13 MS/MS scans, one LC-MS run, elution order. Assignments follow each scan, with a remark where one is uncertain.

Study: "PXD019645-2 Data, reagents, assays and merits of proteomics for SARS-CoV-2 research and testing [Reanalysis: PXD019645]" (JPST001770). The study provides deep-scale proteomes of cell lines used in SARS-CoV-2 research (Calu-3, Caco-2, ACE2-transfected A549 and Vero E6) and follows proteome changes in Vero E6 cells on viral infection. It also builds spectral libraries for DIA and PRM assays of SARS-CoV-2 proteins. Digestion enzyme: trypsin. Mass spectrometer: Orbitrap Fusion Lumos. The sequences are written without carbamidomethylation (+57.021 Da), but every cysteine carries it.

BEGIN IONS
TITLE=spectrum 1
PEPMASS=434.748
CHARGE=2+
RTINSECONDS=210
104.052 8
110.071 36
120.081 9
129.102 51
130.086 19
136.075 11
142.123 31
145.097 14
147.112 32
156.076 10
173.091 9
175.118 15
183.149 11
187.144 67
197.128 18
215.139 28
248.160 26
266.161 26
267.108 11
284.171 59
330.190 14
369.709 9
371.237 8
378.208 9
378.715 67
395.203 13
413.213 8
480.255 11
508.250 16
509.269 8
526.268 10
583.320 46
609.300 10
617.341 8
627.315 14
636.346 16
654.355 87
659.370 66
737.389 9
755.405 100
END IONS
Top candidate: ITAGLEHK
How sure: 90%
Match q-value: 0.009
Annotation:
imm. H: 110.07
y1-H2O: 129.10
y1-NH3: 130.09
internal TA-CO: 145.10
y1: 147.11
internal TA: 173.09
a2: 187.14
b2-H2O: 197.13
b2: 215.14
y2-H2O: 266.16
internal EH: 267.11
y2: 284.17
y7++: 378.21
y3-H2O: 395.20
y3: 413.21
y4-NH3: 509.27
y5: 583.32
y6-H2O: 636.35
y6: 654.36
y7-H2O: 737.39
y7: 755.41

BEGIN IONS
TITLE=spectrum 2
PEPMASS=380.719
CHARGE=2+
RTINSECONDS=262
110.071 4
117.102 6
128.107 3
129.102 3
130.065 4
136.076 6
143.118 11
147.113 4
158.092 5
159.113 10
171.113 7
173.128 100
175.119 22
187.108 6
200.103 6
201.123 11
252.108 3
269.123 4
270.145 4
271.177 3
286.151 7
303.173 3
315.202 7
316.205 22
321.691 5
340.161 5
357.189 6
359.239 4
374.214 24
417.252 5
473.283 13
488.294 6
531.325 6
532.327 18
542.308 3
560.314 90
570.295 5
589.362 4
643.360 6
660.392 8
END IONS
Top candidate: SLSVAQR
How sure: 90%
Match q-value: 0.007
Annotation:
internal VA-CO: 143.12
y1-NH3: 158.09
internal SV-CO: 159.11
internal VA: 171.11
a2: 173.13
y1: 175.12
internal SV: 187.11
internal AQ: 200.10
b2: 201.12
b3-H2O: 270.15
y2-NH3: 286.15
y2: 303.17
y3-NH3: 357.19
y3: 374.21
y4: 473.28
y5-H2O: 542.31
y5: 560.31

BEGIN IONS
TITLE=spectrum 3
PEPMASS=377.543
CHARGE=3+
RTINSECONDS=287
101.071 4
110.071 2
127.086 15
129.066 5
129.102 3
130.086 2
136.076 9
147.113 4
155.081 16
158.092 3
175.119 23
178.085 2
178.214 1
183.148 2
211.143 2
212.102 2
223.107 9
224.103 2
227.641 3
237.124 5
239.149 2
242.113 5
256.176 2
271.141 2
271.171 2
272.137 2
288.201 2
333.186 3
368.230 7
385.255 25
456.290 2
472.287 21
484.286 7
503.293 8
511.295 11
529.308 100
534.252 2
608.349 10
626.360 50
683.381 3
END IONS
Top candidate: none found
Several fragments fit a peptide of similar m/z: AGPGSPLR/2 at m/z 377.71, with b2 129.07, y1 175.12, y2 288.20, y3 385.26, y4 472.29, y5 529.31, y6 626.36, y7 683.38

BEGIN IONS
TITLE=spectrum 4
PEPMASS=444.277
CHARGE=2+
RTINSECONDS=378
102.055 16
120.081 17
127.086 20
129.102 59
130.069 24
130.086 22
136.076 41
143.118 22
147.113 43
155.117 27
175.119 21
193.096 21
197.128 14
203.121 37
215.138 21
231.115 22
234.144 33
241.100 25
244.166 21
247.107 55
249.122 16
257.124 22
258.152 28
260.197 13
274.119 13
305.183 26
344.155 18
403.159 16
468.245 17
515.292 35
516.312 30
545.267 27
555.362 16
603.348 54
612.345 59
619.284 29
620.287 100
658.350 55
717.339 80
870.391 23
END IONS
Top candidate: unassigned

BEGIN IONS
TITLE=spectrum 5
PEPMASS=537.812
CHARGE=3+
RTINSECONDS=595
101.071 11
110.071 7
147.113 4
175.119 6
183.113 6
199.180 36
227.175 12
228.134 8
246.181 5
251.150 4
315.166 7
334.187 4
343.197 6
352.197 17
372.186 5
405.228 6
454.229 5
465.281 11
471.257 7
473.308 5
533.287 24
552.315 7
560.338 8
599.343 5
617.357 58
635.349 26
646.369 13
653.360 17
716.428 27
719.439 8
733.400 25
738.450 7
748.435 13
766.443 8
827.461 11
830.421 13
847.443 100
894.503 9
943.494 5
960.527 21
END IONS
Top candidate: no confident match

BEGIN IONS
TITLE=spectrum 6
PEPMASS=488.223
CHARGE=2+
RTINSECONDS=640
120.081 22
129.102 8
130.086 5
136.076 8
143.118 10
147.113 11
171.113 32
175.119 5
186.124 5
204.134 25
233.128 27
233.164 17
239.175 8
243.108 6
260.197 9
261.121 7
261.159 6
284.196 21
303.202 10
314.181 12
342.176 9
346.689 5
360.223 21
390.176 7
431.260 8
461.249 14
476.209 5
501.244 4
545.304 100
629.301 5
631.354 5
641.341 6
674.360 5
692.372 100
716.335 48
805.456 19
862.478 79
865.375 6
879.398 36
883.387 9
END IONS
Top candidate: unassigned

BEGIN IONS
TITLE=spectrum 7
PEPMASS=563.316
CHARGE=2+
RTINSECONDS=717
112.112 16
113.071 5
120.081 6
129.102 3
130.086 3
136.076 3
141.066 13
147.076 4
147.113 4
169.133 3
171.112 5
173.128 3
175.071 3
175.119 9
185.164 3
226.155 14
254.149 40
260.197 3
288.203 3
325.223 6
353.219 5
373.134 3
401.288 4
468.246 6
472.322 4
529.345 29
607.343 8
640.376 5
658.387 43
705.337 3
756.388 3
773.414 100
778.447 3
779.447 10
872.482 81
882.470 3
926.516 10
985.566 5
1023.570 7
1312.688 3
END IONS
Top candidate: EPAGLEQILR
How sure: 90%
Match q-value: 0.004
Annotation:
y1: 175.12
y2: 288.20
y3: 401.29
b5: 468.25
y4: 529.35
y5-H2O: 640.38
y5: 658.39

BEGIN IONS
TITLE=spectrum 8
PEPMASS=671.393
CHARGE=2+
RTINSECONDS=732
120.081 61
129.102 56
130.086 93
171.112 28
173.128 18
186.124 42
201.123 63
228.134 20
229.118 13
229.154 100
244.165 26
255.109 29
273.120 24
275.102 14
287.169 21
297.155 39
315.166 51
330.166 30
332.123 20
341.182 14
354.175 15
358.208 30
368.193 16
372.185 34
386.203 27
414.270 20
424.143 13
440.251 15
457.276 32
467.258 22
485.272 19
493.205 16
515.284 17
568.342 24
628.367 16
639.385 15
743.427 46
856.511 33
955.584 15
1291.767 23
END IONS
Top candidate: not identified

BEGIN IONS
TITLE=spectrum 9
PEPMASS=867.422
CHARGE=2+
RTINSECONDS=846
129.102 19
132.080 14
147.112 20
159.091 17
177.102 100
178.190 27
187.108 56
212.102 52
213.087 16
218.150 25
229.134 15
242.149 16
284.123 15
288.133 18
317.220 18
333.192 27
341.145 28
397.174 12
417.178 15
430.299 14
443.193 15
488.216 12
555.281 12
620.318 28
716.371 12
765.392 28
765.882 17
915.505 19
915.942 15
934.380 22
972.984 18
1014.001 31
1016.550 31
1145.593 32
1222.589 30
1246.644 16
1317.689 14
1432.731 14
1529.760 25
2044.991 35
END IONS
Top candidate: none found

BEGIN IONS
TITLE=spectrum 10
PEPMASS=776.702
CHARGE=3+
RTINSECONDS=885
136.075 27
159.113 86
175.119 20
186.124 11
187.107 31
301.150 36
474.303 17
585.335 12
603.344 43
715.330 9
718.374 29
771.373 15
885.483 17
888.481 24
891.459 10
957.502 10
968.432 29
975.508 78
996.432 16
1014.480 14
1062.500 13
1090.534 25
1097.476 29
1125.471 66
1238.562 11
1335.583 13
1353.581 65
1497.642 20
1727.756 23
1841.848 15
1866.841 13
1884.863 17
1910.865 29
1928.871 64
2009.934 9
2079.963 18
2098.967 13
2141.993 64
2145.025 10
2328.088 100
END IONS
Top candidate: not identified

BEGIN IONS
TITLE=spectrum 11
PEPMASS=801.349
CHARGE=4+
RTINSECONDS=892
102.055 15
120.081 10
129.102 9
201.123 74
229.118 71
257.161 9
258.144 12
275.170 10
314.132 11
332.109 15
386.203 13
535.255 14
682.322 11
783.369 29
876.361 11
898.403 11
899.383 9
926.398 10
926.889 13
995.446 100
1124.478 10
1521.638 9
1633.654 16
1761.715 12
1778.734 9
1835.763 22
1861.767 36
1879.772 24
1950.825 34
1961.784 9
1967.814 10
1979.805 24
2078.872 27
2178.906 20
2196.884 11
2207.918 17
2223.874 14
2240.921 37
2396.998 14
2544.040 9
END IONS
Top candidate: no peptide assigned

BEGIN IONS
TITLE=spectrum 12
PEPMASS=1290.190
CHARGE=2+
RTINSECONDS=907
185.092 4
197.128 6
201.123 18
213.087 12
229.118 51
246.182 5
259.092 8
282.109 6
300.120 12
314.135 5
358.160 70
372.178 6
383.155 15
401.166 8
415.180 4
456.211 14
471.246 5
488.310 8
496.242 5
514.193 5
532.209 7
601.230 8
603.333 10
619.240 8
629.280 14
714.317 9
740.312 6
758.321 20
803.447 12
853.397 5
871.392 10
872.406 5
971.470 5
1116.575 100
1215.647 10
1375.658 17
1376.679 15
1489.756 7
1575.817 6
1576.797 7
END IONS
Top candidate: no confident match

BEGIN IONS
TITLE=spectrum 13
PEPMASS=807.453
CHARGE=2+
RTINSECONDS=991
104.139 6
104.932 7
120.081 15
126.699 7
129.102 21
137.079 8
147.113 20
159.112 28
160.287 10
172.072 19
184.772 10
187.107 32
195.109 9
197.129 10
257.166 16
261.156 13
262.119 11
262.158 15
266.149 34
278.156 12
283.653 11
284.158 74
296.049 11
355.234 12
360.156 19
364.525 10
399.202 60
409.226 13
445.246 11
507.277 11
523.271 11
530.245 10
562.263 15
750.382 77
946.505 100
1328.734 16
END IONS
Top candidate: SVVPSVVPVPFDIMK
How sure: 90%
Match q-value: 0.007
Annotation:
imm. F: 120.08
y1-H2O: 129.10
y1: 147.11
a2: 159.11
b2: 187.11
internal VPS-H2O: 266.15
y2: 278.16
internal VPS: 284.16
internal PFD: 360.16
y6: 750.38
y8: 946.51
y12: 1328.73